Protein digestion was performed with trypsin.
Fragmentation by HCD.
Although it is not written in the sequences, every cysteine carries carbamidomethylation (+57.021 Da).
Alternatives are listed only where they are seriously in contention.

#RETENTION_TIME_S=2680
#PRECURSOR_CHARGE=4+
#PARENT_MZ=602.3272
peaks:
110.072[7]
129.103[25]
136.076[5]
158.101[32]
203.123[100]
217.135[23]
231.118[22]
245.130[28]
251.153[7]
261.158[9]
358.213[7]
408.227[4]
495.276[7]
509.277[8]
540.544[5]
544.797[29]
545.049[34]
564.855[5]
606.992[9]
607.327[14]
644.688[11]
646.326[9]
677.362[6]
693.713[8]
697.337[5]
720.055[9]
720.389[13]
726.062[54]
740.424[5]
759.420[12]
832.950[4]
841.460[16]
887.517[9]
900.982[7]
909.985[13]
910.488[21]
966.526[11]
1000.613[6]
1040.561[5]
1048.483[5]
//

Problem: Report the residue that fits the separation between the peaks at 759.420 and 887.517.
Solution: The spacing comes out at 128.097. That corresponds to lysine (K), residue mass 128.095.

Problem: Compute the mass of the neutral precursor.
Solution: By the relation M = (m/z − 1.00728) × 4, M is 2405.280 Da.

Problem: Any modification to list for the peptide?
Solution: Negative.

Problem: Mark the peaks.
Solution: 261.158 is y2 +NK, 408.227 is y3 +F, 509.277 is y4 +T, 759.420 is y6 +IH, 887.517 is y7 +K, 564.855 is y9 2+ +KI, 740.424 is y12 2+ +STY, 841.460 is y14 2+ +SD, 909.985 is y15 2+ +H, 606.992 is y15 3+, 966.526 is y16 2+ +L, 644.688 is y16 3+, 693.713 is y17 3+ +F, 726.062 is y18 3+ +P, 544.797 is y18 4+, 231.118 is b2 +MV, 129.103 is y1-H2O, 832.950 is y14-NH3 2+, 900.982 is y15-H2O 2+, 203.123 is a2, 217.135 is int(PF-CO), 245.130 is int(PF), 251.153 is int(LH), 358.213 is int(PFL), 495.276 is int(PFLH), 697.337 is int(PFLHSD), 110.072 is Imm-H, 136.076 is Imm-Y, 545.049 is y18 4+ isotope, 607.327 is y15 3+ isotope, 910.488 is y15 2+ isotope

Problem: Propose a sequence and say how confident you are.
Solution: MVPFLHSDSTYKIKIHTFNK - 0.99